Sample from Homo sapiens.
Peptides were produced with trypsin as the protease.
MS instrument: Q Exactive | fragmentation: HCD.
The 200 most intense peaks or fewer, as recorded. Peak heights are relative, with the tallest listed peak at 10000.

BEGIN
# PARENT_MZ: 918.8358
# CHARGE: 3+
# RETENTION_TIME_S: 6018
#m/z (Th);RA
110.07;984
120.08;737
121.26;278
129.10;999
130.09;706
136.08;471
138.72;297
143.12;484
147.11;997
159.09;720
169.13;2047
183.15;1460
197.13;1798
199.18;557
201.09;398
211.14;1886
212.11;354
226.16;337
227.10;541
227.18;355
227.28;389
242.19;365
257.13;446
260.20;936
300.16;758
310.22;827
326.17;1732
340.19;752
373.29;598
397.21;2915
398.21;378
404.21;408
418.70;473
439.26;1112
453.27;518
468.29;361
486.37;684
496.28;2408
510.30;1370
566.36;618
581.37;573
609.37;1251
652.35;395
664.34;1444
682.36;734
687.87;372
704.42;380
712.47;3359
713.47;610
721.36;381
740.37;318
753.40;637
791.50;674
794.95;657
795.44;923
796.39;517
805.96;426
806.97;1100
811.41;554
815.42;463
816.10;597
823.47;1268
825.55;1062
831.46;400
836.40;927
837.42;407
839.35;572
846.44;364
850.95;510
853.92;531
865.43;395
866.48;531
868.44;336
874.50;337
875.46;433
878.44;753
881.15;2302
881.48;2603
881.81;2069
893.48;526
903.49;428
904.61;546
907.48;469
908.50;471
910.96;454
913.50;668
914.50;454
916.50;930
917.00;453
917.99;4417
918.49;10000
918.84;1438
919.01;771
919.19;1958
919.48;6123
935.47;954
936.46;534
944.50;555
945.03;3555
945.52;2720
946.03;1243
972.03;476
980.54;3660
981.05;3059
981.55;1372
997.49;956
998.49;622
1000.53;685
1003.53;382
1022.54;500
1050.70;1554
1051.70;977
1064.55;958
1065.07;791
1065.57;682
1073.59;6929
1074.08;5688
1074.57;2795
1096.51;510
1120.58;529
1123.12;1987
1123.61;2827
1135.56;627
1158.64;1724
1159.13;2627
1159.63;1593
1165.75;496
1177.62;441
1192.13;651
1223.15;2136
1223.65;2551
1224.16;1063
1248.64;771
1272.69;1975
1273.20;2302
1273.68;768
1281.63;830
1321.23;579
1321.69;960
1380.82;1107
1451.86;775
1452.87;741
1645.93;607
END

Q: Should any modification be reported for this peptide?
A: Yes, the following: deamidation on Q4.

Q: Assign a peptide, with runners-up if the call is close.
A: IPVQ[Deamidated]AVWAGWGHASENPKLPELLLK (prob. 99%)

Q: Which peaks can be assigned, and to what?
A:
1073.59  y19^2
980.54  y18^2
945.03  y17^2
712.47  y6
981.05  y18^2 isotope
397.21  internal PVQ[Deamidated]A
945.52  y17^2 isotope
881.48  y24^3 isotope
1223.65  y22^2 isotope
496.28  internal PVQ[Deamidated]AV
881.15  y24^3
1273.20  y23^2 isotope
1223.15  y22^2
881.81  y24^3 2nd isotope
169.13  internal PV-CO
1123.12  y20^2
1272.69  y23^2
211.14  b2
197.13  internal PV
326.17  internal PVQ[Deamidated]
1158.64  y21^2
1050.70  y9
183.15  a2
918.84  prec^3
981.55  y18^2 2nd isotope
510.30  b5
823.47  y15^2
609.37  b6
946.03  y17^2 2nd isotope
439.26  b4
1380.82  y12
1224.16  y22^2 2nd isotope
825.55  y7
129.10  y1-H2O
147.11  y1
110.07  immonium H
1051.70  y9 isotope
260.20  y2
916.50  y16^2
795.44  b7
310.22  b3
1065.07  y19-NH3^2
1451.86  y13
300.16  internal VQ[Deamidated]A
340.19  internal LPE
1452.87  y13 isotope
682.36  internal PVQ[Deamidated]AVW
159.09  immonium W
130.09  y1-NH3
486.37  y4
1065.57  y19-NH3^2 isotope
566.36  internal PELLL
713.47  y6 isotope
1645.93  y15
373.29  y3
1321.23  y24^2
581.37  a6
199.18  internal LL-CO
227.10  internal PE
866.48  b8
453.27  internal LPEL
972.03  y18-NH3^2
917.00  y16^2 isotope
201.09  internal Q[Deamidated]A
687.87  b13^2
468.29  internal KLPE
227.18  internal LL
212.11  internal NP
226.16  internal PK